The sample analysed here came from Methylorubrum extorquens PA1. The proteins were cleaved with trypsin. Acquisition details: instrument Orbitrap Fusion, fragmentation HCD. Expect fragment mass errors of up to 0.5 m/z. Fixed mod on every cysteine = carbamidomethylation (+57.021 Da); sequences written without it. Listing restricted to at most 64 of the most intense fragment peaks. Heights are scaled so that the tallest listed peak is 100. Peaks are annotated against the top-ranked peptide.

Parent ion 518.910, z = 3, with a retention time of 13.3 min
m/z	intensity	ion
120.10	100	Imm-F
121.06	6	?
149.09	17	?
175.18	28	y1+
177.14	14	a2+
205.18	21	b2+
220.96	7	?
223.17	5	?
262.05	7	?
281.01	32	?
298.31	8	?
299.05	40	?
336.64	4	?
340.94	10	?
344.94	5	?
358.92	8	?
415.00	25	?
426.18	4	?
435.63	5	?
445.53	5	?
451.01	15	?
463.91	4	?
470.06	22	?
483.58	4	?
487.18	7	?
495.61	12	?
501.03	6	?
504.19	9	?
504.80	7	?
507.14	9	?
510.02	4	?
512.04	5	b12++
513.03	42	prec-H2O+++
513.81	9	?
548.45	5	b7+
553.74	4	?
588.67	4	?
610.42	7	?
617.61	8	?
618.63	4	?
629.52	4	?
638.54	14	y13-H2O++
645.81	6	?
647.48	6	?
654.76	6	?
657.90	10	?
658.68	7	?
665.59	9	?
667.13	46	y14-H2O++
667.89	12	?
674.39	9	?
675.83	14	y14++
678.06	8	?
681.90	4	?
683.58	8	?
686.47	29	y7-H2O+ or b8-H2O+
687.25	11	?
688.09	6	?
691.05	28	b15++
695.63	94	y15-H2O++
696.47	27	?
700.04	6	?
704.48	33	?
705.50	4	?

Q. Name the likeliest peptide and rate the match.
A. FGGGGGDRFGGGSRDR
How sure: 0.99

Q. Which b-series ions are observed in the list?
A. b2, b7, b12 and b15.